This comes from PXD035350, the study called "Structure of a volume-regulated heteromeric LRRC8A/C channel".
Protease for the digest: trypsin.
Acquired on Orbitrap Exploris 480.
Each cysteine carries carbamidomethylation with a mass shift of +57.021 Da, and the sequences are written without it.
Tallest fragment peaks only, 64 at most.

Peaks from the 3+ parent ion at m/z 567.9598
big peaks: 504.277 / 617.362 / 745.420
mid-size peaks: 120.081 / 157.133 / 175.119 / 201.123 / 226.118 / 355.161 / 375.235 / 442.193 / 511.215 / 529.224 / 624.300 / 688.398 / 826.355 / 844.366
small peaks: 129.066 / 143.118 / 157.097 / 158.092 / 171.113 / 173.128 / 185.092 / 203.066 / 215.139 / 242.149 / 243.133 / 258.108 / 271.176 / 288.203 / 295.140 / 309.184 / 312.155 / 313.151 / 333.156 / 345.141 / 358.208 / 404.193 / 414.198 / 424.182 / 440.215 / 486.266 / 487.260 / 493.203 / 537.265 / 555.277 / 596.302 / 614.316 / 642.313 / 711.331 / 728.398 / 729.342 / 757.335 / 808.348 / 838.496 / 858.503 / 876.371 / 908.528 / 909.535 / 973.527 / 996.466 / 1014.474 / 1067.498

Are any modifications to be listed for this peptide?
Modifications to report: none.

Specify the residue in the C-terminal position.
R (arginine).

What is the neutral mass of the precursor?
1700.858 Da, from (m/z − 1.00728) × 3.

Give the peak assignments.
504.277,y4+
745.420,y7+
617.362,y5+
844.366,b8+
375.235,y3+
175.119,y1+
688.398,y6+
442.193,b4+
226.118,internal PQ
355.161,internal PQE
529.224,b5+
624.300,b6-H2O+
201.123,internal SL
826.355,b8-H2O+
511.215,b5-H2O+
486.266,y4-H2O+
642.313,b6+
309.184,y5++
215.139,internal IE-CO
158.092,y1-NH3+
243.133,internal IE
157.097,a2+
271.176,y2-NH3+
173.128,internal SL-CO
203.066,internal SD
858.503,y8+
424.182,b4-H2O+
171.113,internal LG
185.092,b2+
711.331,b7-H2O+
614.316,a6+
288.203,y2+
242.149,internal LGA
258.108,internal QE
143.118,internal LG-CO
295.140,b3-H2O+
129.066,internal GA
313.151,b3+
358.208,y3-NH3+
1014.474,b10+
414.198,a4+
729.342,b7+
996.466,b10-H2O+
973.527,y9+
345.141,internal QES
555.277,internal PQESL
1067.498,b11-H2O+
728.398,y7-NH3+

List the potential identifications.
SPQESLSDLGAIESLR
Estimated probability: 0.99

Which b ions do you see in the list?
b2, b3, b4, b5, b6, b7, b8 and b10.

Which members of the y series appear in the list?
y1, y2, y3, y4, y5, y6, y7, y8 and y9.